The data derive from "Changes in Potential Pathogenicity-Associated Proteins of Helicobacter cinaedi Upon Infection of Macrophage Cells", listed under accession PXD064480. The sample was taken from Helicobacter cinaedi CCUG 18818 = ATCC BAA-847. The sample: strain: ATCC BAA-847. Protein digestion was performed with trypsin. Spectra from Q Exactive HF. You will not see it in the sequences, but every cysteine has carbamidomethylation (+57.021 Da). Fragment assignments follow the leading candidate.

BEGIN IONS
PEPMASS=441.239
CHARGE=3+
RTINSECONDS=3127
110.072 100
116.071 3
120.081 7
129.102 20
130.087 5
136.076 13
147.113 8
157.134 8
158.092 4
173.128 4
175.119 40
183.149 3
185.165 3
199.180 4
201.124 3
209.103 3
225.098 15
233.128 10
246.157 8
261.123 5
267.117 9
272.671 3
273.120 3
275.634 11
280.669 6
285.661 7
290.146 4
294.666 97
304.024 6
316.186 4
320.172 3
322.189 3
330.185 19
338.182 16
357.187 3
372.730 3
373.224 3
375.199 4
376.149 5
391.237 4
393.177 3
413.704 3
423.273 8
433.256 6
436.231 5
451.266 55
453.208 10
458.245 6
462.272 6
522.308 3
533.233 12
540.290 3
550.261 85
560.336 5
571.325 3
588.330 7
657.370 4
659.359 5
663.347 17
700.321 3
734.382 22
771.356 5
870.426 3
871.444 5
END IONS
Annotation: 175.119 = y1 +R; 290.146 = y2 +D; 453.208 = y3 +Y; 550.261 = y4 +P; 275.634 = y4^2; 663.347 = y5 +L; 734.382 = y6 +A; 871.444 = y7 +H; 225.098 = b2 +HS; 338.182 = b3 +I; 451.266 = b4 +I; 588.330 = b5 +H; 294.666 = b5^2; 659.359 = b6 +A; 330.185 = b6^2; 158.092 = y1-NH3; 273.120 = y2-NH3; 533.233 = y4-NH3; 320.172 = b3-H2O; 433.256 = b4-H2O; 285.661 = b5-H2O^2; 423.273 = a4; 173.128 = int SI-CO; 201.124 = int SI; 209.103 = int HA; 233.128 = int PY-CO; 261.123 = int PY; 322.189 = int IHA; 376.149 = int PYD; 110.072 = imm(H); 136.076 = imm(Y)
Peptide matches:
1) HSIIHALPYDR	99%
Modifications: none
Intensity explained: 78%
Bonds covered: 9 of 10
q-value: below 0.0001
From protein: Carbamoyltransferase (hypF, A0AAI8MLP4)
Residues: 170-180
Order not shown by the fragments: H1-S2